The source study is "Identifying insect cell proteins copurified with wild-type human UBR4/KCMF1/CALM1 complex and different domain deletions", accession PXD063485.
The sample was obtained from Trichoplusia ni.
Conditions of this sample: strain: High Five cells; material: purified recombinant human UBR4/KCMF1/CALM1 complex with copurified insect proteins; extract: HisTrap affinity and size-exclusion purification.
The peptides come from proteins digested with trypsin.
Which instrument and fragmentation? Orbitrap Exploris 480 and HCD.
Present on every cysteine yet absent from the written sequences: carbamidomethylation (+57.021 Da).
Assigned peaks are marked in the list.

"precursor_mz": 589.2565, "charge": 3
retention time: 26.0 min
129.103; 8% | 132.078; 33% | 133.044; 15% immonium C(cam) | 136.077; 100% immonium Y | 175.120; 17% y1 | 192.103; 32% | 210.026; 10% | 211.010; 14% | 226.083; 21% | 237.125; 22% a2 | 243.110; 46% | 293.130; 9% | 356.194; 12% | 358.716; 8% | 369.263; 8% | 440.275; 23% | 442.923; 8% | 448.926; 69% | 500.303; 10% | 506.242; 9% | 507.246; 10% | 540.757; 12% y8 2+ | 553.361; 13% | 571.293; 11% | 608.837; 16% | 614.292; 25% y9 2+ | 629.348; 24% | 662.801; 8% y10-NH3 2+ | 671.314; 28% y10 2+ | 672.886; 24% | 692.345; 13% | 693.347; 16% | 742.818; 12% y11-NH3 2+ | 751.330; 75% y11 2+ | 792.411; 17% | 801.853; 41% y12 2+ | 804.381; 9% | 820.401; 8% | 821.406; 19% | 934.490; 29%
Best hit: YTCNFCTYTSHRR - 0.99
Calculated monoisotopic mass: 1764.7461 Da
Error: +0.9 ppm
Bonds covered: 6 of 12
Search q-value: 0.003
Measured neutral mass: 1764.748 Da
Order not shown by the fragments: C6-R12